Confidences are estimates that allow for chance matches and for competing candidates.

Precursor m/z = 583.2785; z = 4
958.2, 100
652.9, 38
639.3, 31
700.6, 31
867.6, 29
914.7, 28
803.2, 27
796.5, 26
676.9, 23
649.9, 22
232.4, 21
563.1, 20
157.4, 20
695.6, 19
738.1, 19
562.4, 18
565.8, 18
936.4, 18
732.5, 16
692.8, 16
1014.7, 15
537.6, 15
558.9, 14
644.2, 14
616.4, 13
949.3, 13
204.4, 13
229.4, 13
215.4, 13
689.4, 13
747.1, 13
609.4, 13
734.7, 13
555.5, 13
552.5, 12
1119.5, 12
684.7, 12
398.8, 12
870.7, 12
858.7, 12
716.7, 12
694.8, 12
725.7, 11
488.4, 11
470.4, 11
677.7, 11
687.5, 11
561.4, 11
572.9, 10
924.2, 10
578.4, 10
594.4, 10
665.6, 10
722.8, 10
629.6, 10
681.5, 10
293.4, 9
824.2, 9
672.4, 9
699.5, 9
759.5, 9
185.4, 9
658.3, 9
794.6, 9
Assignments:
552.5,y4
699.5,y5
796.5,y6
734.7,y11++
914.7,y14++
958.2,y15++
639.3,y15+++
1014.7,y16++
700.6,y17+++
Proposed peptides:
#1 AC(cam)ALSSC(cam)INHKEYPFKIEY (prob. 0.99)
PTMs: carbamidomethylation on C2 and carbamidomethylation on C7
Share of listed intensity explained: 25%
Bond coverage: 8 of 18
Taxon: Pogona vitticeps

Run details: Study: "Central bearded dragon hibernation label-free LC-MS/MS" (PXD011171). The sample analysed here came from Pogona vitticeps. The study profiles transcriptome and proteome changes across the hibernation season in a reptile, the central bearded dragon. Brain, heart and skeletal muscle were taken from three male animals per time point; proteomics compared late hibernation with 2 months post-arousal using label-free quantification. Enzyme used for proteolysis: trypsin. Instrument = Orbitrap Fusion Lumos. MS2 resolution: low (0.5 m/z tolerance).